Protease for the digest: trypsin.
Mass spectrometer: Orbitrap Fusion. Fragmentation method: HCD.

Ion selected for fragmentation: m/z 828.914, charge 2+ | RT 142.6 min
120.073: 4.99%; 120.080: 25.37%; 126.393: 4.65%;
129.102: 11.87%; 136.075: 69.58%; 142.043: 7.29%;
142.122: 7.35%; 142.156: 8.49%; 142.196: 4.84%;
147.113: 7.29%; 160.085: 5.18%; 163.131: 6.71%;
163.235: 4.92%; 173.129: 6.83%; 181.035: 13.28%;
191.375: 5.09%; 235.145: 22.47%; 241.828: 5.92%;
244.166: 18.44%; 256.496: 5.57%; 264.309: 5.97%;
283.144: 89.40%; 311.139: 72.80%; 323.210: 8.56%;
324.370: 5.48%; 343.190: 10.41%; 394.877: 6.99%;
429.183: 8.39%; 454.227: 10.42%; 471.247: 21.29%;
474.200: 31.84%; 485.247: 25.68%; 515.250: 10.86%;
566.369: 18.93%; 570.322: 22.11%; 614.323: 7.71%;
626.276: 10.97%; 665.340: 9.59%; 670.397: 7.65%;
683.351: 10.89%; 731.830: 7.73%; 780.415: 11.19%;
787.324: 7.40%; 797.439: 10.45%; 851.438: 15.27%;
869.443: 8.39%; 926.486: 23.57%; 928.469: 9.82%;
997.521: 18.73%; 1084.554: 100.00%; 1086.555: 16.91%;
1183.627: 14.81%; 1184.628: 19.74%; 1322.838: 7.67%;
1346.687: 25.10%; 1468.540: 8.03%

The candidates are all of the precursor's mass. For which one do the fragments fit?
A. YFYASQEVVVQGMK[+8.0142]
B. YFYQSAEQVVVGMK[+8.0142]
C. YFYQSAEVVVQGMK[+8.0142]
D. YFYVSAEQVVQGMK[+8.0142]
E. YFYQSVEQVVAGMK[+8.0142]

The peptide is YFYVSAEQVVQGMK[+8.0142] (D). The counts of b and y ions that match are 7 for A, 5 for B, 7 for C, 11 for D and 5 for E.

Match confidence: 99%
Marked peaks: 1084.554: y10, 283.144: a2, 311.139: b2, 136.075: immonium Y, 474.200: b3, 120.080: immonium F, 1346.687: y12, 926.486: y8, 570.322: y5, 471.247: y4, 1184.628: y11 M+1, 997.521: y9, 1183.627: y11, 780.415: y7-NH3, 797.439: y7, 343.190: y3, 665.340: y12-NH3²⁺